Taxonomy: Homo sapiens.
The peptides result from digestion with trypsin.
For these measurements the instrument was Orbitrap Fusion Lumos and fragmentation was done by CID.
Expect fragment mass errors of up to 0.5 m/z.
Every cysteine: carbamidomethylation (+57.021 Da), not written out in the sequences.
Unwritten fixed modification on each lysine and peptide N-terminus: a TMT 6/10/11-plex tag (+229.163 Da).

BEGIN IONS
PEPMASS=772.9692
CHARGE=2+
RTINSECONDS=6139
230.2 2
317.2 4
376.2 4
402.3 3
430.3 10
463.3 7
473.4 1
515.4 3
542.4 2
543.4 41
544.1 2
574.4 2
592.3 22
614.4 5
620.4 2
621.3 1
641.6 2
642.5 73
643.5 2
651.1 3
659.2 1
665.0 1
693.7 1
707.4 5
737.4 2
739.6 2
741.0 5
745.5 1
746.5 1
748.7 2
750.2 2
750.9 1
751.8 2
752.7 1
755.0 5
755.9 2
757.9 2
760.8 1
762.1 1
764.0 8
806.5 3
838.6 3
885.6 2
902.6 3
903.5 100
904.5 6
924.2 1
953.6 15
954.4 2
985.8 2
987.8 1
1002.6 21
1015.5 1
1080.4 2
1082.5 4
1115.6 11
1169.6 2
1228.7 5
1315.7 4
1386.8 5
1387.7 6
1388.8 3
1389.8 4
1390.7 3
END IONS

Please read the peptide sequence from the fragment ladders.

The precursor's neutral mass is 1543.924 Da, given m/z 772.9692 and charge 2+.

Series: y; read from: C-terminus; start: water plus a proton (19.018):
y1 376.2: +357.2 = K(+229.16)
y2 463.3: +87.1 = S
y3 592.3: +129.0 = E
y4 707.4: +115.1 = D
y5 806.5: +99.1 = V
y6 903.5: +97.0 = P
y7 1002.6: +99.1 = V
y8 1115.6: +113.0 = L/I
y9 1228.7: +113.1 = L/I
MH+ minus the last y ion: 316.2 = S with the terminal +229.16

The b ions, taken from the N-terminus, build up from a proton (1.007):
b1 317.2: +316.2 = S with the terminal +229.16
b2 430.3: +113.1 = L/I
b3 543.4: +113.1 = L/I
b4 642.5: +99.1 = V
b6 838.6: +196.1 = a gap consistent with P + V
b7 953.6: +115.0 = D
b8 1082.5: +128.9 = E
Delta (MH+ - H2O - last b): 444.4 = a gap consistent with K(+229.16) + S

Peptide match SLLVPVDESK; calc. mass 1543.923 Da. Telling L from I takes more than these masses.

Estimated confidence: 99%
Annotated peaks: 903.5: y6 | 642.5: b4 | 543.4: b3 | 592.3: y3 | 1002.6: y7 | 953.6: b7 | 1115.6: y8 | 430.3: b2 | 764.0: precursor-18^2 | 463.3: y2 | 904.5: y6 isotope | 1228.7: y9 | 707.4: y4 | 614.4: a4 | 1082.5: b8 | 317.2: b1 | 376.2: y1 | 515.4: a3 | 838.6: b6 | 402.3: a2 | 806.5: y5 | 643.5: b4 isotope | 954.4: b7 isotope